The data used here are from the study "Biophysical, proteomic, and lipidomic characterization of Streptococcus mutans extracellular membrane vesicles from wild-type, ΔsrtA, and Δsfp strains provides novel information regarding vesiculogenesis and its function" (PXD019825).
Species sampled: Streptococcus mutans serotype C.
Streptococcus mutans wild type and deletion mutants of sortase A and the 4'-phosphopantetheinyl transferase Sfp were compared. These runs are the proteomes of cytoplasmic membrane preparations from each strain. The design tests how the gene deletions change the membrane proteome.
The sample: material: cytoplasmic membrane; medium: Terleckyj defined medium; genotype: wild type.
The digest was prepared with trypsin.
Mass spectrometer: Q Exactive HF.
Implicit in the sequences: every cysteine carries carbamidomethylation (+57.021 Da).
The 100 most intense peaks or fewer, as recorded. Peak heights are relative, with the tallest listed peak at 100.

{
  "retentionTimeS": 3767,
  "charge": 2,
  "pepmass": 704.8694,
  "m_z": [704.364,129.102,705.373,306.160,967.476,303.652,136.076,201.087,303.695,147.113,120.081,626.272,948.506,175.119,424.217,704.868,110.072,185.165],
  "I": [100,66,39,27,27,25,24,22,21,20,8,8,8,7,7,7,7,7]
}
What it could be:
1. EALKDLISDYNK	highly likely, 90%
Modifications: none; Elemental formula: C62H101N15O22; Calculated mass: 1407.7246 Da; Explained intensity: 42%; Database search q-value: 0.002; Observed mass: 1407.724 Da; Residues the ladder does not order: E1-A2, L3-K4, D5-I7, S8-D9, Y10-N11
Fragment ions: 147.113 y1, 424.217 y3, 626.272 y5, 967.476 y8, 201.087 b2, 129.102 y1-H2O, 704.868 prec^2, 136.076 imm Y